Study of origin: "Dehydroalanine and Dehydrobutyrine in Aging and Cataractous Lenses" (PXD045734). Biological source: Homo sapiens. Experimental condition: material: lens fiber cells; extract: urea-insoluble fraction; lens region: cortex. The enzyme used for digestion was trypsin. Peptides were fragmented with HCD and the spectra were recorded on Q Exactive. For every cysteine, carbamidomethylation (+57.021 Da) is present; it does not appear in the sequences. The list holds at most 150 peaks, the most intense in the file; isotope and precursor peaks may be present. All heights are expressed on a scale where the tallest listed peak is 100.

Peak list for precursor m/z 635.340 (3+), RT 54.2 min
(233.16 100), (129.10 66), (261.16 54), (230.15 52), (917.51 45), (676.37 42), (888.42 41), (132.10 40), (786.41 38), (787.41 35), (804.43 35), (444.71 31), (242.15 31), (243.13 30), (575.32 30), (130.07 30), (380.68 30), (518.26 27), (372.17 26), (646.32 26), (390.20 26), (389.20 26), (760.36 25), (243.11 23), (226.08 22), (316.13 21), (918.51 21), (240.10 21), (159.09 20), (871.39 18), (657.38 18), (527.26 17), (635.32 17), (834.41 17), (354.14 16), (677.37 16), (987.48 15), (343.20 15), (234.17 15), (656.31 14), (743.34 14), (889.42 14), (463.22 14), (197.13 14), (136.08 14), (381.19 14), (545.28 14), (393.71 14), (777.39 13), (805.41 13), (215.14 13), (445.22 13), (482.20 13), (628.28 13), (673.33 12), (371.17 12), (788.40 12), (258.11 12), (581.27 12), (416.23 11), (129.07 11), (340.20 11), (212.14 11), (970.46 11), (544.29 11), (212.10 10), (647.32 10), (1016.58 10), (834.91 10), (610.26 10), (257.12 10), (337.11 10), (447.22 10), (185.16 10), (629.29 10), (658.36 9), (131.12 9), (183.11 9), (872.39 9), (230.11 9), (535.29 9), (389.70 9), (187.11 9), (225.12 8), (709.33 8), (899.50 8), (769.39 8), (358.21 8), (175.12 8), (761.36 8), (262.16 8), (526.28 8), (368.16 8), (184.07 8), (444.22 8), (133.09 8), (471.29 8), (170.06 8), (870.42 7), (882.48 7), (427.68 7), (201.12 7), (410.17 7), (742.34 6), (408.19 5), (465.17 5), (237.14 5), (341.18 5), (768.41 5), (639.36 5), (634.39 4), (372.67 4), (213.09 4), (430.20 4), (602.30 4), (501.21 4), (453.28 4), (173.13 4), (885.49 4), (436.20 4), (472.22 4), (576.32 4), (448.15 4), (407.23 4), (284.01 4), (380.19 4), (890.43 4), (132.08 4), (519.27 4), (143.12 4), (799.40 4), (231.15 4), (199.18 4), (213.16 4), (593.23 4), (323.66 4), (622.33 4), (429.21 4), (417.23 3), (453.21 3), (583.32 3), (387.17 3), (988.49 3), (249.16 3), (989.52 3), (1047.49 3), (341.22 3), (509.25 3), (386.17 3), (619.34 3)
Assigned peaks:
132.10,y1
447.22,y3
575.32,y4
676.37,y5
804.43,y6
917.51,y7
1016.58,y8
261.16,b2
390.20,b3
518.26,b4
646.32,b5
760.36,b6
888.42,b7
987.48,b8
243.13,y2-H2O
429.21,y3-H2O
786.41,y6-H2O
393.71,y6-H2O²⁺
899.50,y7-H2O
743.34,b6-NH3
871.39,b7-NH3
970.46,b8-NH3
233.16,a2
185.16,internal VL-CO
212.10,internal QT-H2O
212.14,internal TK-H2O
213.16,internal VL
230.11,internal QT
230.15,internal TK
240.10,internal EQ-H2O
242.15,internal LQ
243.11,internal QN
257.12,internal QQ
258.11,internal EQ
316.13,internal WE
340.20,internal QTK-H2O
341.22,internal QVL
343.20,internal LQT
358.21,internal QTK
368.16,internal EQQ-H2O
371.17,internal QQN
386.17,internal EQQ
416.23,internal TKW
444.22,internal KWE
471.29,internal LQTK
544.29,internal QTKW
159.09,immonium W
231.15,internal TK isotope
234.17,a2 isotope
262.16,b2 isotope
417.23,internal TKW isotope
519.27,b4 isotope
576.32,y4 isotope
677.37,y5 isotope
761.36,b6 isotope
872.39,b7-NH3 isotope
889.42,b7 isotope
890.43,b7 2nd isotope
918.51,y7 isotope
988.49,b8 isotope
Call: FLEQQNQVLQTKWEL
Match probability: 0.99
Elemental formula: C87H134N22O26 | Theoretical neutral mass: 1902.9840 Da | Bonds covered: 12 of 14 | Termini: one end was not made by the enzyme